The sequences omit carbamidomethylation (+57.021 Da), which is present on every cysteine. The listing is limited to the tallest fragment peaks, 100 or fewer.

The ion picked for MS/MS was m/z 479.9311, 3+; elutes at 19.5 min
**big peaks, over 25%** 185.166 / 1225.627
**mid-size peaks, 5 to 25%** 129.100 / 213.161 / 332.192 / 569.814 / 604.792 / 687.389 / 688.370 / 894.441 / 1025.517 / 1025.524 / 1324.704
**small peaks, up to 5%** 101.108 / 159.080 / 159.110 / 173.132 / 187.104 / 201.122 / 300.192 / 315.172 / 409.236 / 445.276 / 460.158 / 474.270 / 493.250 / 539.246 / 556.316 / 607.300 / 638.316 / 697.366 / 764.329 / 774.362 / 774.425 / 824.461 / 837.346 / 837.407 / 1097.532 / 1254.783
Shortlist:
1. LVSLSNHNQIGQK (99%)
Chemical formula: C61H104N20O20 | Precursor error: -1.5 ppm | Share of listed intensity explained: 73% | Bonds covered: 7 of 12 | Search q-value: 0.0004 | Observed mass: 1436.771 Da | Residues the ladder does not order: S5-H7, N8-Q9, G11-K13
What each peak is:
101.108: K immonium
185.166: a2
201.122: internal SL
213.161: b2
300.192: b3
315.172: y3-17
332.192: y3
445.276: y4
493.250: internal HNQI
556.316: y5-17
687.389: y6
1025.517: y9
1225.627: y11
1324.704: y12

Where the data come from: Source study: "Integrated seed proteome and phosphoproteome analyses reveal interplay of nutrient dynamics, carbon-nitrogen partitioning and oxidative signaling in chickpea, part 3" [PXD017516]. The sample under study is from Cicer arietinum. Experimental condition: material: seed; extract: TiO2 phosphopeptide enrichment. Protease for the digest: trypsin. These spectra were measured on TripleTOF 6600.